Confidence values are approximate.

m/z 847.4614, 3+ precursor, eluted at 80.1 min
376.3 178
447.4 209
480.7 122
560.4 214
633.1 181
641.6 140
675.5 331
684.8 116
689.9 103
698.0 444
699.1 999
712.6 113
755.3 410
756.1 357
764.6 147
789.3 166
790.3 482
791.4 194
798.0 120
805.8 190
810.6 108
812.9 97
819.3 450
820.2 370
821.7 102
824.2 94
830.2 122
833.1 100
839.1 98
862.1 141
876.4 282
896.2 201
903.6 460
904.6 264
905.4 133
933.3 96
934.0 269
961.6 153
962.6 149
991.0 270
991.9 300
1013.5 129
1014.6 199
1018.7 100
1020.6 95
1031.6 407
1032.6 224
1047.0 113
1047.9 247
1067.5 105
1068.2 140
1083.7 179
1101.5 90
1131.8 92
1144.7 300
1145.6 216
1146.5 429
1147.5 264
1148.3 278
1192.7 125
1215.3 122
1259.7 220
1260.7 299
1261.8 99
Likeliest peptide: [TMT6plex]-AMEVEIEDLHLQIDDIAK[TMT6plex]
Certainty: firm, 99%
Calculated monoisotopic mass: 2539.3609 Da; Precursor mass error: +0.6 ppm; Bonds covered: 11 of 17; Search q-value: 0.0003; Protein match: Unconventional myosin-XVIIIa (MYO18A, Q92614); Residues: 1708-1725; Neutral mass: 2539.362 Da; Order not shown by the fragments: A1-E5, I6-D8
Ions assigned:
376.3 178 y1
447.4 209 y2
480.7 122 unknown
560.4 214 y3
633.1 181 unknown
641.6 140 y9 2+
675.5 331 y4
684.8 116 unknown
689.9 103 unknown
698.0 444 y10 2+
699.1 999 b10 2+
712.6 113 unknown
755.3 410 b11 2+ or y11 2+
756.1 357 unknown
764.6 147 unknown
789.3 166 b5
790.3 482 y5
791.4 194 y5 isotope
798.0 120 unknown
805.8 190 unknown
810.6 108 b12-H2O 2+
812.9 97 unknown
819.3 450 b12 2+
820.2 370 unknown
821.7 102 unknown
824.2 94 unknown
830.2 122 unknown
833.1 100 unknown
839.1 98 unknown
862.1 141 unknown
876.4 282 y13 2+ or b13 2+
896.2 201 unknown
903.6 460 y6
904.6 264 y6 isotope
905.4 133 unknown
933.3 96 unknown
934.0 269 unknown
961.6 153 unknown
962.6 149 unknown
991.0 270 b15 2+ or y15 2+
991.9 300 unknown
1013.5 129 unknown
1014.6 199 y7-NH3
1018.7 100 unknown
1020.6 95 unknown
1031.6 407 y7
1032.6 224 y7 isotope
1047.0 113 unknown
1047.9 247 b16 2+
1067.5 105 unknown
1068.2 140 unknown
1083.7 179 unknown
1101.5 90 unknown
1131.8 92 unknown
1144.7 300 y8
1145.6 216 y8 isotope
1146.5 429 b8
1147.5 264 b8 isotope
1148.3 278 unknown
1192.7 125 unknown
1215.3 122 unknown
1259.7 220 b9
1260.7 299 unknown
1261.8 99 unknown

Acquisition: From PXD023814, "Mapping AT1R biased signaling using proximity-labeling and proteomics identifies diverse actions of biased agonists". Source species: Homo sapiens. Recorded for this sample: material: cells (streptavidin-enriched proximity-labeled proteins); genotype: doxycycline-inducible AT1R-APEX overexpression; extract: biotin-streptavidin enrichment; method: TMT multiplexed labeling, Orbitrap. The protease used was trypsin. Note that fragmentation was by CID. Fragments were measured at unit resolution, so match them within 0.5 m/z.